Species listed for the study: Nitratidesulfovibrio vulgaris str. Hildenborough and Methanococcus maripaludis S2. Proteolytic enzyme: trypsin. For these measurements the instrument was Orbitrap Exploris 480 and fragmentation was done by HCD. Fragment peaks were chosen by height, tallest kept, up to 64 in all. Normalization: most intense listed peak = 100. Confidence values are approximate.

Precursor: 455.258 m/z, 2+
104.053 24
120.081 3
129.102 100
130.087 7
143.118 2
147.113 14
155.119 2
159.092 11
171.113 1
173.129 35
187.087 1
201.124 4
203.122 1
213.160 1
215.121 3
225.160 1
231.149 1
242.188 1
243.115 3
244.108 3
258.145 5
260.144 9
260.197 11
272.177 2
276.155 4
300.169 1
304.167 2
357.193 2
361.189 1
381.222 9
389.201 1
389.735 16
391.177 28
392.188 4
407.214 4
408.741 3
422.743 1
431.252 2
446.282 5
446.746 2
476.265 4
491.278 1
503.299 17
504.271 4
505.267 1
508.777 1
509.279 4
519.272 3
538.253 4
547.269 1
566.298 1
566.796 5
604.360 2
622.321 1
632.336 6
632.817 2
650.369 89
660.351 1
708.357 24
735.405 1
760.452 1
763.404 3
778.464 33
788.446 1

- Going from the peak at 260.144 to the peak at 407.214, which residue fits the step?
  Delta = 147.070; match: phenylalanine (F) (residue mass 147.068).

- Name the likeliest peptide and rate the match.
  MKFGWIK
Match probability: 99%

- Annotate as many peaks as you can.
  y1-H2O (129.102), y5 (650.369), y6 (778.464), internal-FGW (391.177), immonium M (104.053), y4 (503.299), y6 2+ (389.735), y1 (147.113), y2 (260.197), immonium W (159.092), y6-NH3 2+ (381.222), b2 (260.144), y1-NH3 (130.087), y3 (446.282), b3 (407.214), internal-GW (244.108), internal-KFGW (519.272), immonium F (120.081), b2-NH3 (243.115), b6 (763.404), internal-WI-CO (272.177), internal-GWI (357.193), p-NH3 2+ (446.746), b3-H2O (389.201), y2-H2O (242.188), a6 (735.405), internal-WI (300.169)

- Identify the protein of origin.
  3-dehydroquinate synthase (aroB', Q6M1B0, Methanococcus maripaludis), residues 1 to 7.

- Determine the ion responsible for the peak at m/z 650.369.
  The peak at m/z 650.369 is the ion y5, which here means the last 5 residues (FGWIK), charge 1+.

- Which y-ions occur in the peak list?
  y1, y2, y3, y4, y5 and y6.

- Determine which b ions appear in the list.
  b2, b3 and b6.